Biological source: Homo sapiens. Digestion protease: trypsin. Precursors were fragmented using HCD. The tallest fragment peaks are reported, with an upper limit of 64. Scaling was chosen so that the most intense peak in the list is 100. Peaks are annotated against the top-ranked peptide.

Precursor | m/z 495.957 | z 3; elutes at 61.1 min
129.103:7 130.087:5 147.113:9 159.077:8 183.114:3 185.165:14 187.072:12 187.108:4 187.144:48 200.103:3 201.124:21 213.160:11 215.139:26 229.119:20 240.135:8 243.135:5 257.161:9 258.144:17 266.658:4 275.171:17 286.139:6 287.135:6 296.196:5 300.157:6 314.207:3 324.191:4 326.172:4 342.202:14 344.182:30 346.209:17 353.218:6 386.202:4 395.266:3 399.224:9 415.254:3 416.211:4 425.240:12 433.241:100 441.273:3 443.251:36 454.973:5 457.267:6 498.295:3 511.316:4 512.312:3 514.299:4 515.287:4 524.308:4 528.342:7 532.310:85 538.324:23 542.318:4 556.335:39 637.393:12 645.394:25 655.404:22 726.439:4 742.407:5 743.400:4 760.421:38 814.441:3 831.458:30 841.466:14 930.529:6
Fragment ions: 147.11 y1 +K; 275.17 y2 +Q; 346.21 y3 +A; 433.24 y4 +S; 532.31 y5 +V; 266.66 y5^2; 645.39 y6 +L; 760.42 y7 +D; 831.46 y8 +A; 930.53 y9 +V; 215.14 b2 +TL; 344.18 b3 +E; 443.25 b4 +V; 556.34 b5 +L; 655.40 b6 +V; 726.44 b7 +A; 841.47 b8 +D; 129.10 y1-H2O; 130.09 y1-NH3; 257.16 y2-H2O; 258.14 y2-NH3; 416.21 y4-NH3; 514.30 y5-H2O; 515.29 y5-NH3; 742.41 y7-H2O; 743.40 y7-NH3; 326.17 b3-H2O; 425.24 b4-H2O; 538.32 b5-H2O; 637.39 b6-H2O; 187.14 a2; 415.25 a4; 528.34 a5; 159.08 internal SA; 185.17 internal VL-CO; 187.07 internal AD; 187.11 internal VS; 200.10 internal AQ; 201.12 internal EV-CO; 213.16 internal VL; 229.12 internal EV; 243.14 internal LE; 286.14 internal VAD; 287.14 internal SAQ; 300.16 internal ADL; 324.19 internal LEV-H2O; 342.20 internal LEV; 386.20 internal VSAQ; 399.22 internal LVAD; 441.27 internal EVLV
ID: TLEVLVADLVSAQK
Probability: 99%
Mods: none
Molecular formula: C66H116N16O22
Bond coverage: 12 of 13
Protein: Baculoviral IAP repeat-containing protein 8 (BIRC8, Q96P09)
Species: Homo sapiens
Measured neutral mass: 1484.849 Da